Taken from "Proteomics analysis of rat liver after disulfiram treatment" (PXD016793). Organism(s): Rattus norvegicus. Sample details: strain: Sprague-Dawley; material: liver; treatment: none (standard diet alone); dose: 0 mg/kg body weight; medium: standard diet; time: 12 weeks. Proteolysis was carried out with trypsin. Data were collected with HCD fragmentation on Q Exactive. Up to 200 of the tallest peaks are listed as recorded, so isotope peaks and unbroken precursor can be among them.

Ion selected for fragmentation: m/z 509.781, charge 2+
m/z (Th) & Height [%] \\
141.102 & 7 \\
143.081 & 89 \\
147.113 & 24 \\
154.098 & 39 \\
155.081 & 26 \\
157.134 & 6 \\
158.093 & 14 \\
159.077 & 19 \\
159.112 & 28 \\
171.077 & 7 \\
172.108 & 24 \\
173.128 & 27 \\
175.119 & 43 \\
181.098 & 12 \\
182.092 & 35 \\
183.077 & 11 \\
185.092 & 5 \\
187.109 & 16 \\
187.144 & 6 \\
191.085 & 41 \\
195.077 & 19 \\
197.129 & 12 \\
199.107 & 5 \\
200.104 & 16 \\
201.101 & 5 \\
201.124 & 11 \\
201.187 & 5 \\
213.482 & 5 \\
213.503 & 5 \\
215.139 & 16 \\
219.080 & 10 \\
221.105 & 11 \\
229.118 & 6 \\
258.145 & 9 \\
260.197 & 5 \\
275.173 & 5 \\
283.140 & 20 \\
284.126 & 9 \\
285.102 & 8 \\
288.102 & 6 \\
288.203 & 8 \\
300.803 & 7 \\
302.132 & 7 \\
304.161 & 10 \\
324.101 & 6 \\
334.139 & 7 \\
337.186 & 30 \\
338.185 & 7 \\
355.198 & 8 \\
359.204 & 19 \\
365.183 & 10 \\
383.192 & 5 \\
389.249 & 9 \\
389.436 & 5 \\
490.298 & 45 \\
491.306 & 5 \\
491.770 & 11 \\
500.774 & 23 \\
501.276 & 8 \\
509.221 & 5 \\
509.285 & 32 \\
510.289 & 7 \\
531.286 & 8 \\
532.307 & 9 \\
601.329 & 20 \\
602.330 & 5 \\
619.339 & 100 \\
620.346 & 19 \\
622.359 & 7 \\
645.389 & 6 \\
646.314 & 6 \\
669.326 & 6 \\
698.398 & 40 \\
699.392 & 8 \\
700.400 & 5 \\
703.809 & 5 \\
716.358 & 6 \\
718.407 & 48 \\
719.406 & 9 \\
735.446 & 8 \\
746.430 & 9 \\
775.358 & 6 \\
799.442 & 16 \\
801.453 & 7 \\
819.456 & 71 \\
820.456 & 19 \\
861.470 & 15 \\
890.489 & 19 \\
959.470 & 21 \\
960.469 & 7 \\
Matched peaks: 158.09 -> y(1)-17 | 172.11 -> a(2) | 175.12 -> y(1) | 182.09 -> b(2)-18 | 183.08 -> b(2)-17 | 200.10 -> b(2) | 283.14 -> b(3)-18 | 284.13 -> b(3)-17 | 288.20 -> y(2) | 383.19 -> b(4)-17 | 389.25 -> y(3) | 490.30 -> y(4) | 500.77 -> prec-18^2 | 501.28 -> prec-18^2+i | 601.33 -> y(5)-18 | 602.33 -> y(5)-18+i | 619.34 -> y(5) | 620.35 -> y(5)+i | 718.41 -> y(6) | 719.41 -> y(6)+i | 801.45 -> y(7)-18 | 819.46 -> y(7) | 820.46 -> y(7)+i | 890.49 -> y(8)
Peptide call: QATVETTLR (99%)
PTMs: none
Monoisotopic mass: 1017.5455 Da
Bond coverage: 8 of 8
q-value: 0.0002
Observed mass: 1017.547 Da
Order not shown by the fragments: none
Looks chimeric with: SMSVYC[Carbamidomethyl]TPNKPSR, 3+, precursor 509.57. Ions: 219.08 -> b(2) | 359.20 -> y(3) | 698.40 -> y(6) | 799.44 -> y(7) | 959.47 -> y(8)